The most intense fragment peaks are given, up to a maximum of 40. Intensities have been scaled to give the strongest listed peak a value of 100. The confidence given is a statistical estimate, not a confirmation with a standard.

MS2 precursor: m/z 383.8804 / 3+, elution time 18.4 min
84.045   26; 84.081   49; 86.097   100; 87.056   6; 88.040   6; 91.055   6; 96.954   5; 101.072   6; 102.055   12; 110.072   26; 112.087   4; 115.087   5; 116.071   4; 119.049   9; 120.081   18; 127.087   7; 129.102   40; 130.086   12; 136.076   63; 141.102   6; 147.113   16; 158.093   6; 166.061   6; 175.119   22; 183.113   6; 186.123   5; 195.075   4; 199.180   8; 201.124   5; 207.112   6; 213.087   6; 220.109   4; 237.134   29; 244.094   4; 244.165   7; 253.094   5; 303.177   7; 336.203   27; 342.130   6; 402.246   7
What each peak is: Imm-L/I 86.10 | Imm-K-NH3 84.08 | y1-H2O 129.10 | b2 237.13 | b3 336.20 | Imm-E-H2O 84.05 | Imm-H 110.07 | y1 147.11 | Imm-E 102.06 | y1-NH3 130.09 | Imm-N 87.06 | Imm-D 88.04 | int PDE 342.13
Possible identities:
- VHVLPDENVK, probability 0.90
Explained intensity: 59%; Bond coverage: 3 of 9; Observed mass: 1148.619 Da; Order taken from the database: V1-H2, L4-V9

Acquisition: Cleavage enzyme: trypsin. Ions fragmented via HCD.